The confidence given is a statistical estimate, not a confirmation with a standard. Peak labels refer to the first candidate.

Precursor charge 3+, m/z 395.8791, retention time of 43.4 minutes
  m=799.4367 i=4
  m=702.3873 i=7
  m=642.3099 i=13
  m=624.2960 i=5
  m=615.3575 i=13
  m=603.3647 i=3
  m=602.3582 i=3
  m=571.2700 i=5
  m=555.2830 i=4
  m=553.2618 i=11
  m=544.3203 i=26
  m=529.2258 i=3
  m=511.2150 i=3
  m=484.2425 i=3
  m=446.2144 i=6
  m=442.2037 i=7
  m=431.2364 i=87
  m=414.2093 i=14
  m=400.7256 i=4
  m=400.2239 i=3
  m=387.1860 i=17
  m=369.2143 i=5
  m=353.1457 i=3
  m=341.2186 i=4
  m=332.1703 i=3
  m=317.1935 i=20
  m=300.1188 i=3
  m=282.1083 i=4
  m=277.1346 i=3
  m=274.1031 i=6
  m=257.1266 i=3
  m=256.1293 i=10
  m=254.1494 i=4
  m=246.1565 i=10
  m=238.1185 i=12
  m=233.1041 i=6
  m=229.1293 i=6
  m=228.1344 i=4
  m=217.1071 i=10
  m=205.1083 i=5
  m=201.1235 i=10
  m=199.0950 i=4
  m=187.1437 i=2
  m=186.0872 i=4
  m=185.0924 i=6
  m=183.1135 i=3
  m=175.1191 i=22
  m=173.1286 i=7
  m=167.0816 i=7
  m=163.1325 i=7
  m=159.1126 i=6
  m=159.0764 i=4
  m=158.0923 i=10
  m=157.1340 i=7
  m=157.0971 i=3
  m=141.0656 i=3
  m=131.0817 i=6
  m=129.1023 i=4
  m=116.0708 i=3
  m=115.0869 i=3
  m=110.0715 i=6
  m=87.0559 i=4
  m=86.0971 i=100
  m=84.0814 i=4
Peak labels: 86.0971 -> immonium L/I; 87.0559 -> immonium N; 131.0817 -> internal-SA-CO; 141.0656 -> internal-SA-H2O; 157.0971 -> internal-PS-CO; 158.0923 -> y1-NH3; 159.0764 -> internal-SA; 167.0816 -> internal-PS-H2O; 173.1286 -> a2; 175.1191 -> y1; 183.1135 -> b2-H2O; 185.0924 -> internal-PS; 186.0872 -> internal-NA; 201.1235 -> b2; 228.1344 -> internal-IN; 229.1293 -> y2-NH3; 238.1185 -> internal-PSA-H2O; 246.1565 -> y2; 254.1494 -> b3-H2O; 256.1293 -> internal-PSA; 257.1266 -> internal-NAA; 274.1031 -> internal-SAD; 282.1083 -> internal-DPS-H2O; 300.1188 -> internal-DPS; 317.1935 -> y3; 369.2143 -> internal-PSAI; 387.1860 -> b4; 400.2239 -> y8 2+; 414.2093 -> y4-NH3; 431.2364 -> y4; 484.2425 -> b5; 544.3203 -> y5; 553.2618 -> b6-H2O; 571.2700 -> b6; 615.3575 -> y6; 624.2960 -> b7-H2O; 642.3099 -> b7; 702.3873 -> y7; 799.4367 -> y8
What it could be:
1. LSADPSAINAAR [very high, 99%]
Mods: none | Share of listed intensity explained: 81% | Backbone bonds with an ion: 9 of 11 | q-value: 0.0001 | Observed mass: 1184.615 Da | Order not shown by the fragments: L1-S2, A3-D4

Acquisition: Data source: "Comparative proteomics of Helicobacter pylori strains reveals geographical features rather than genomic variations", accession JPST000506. The digestion used trypsin.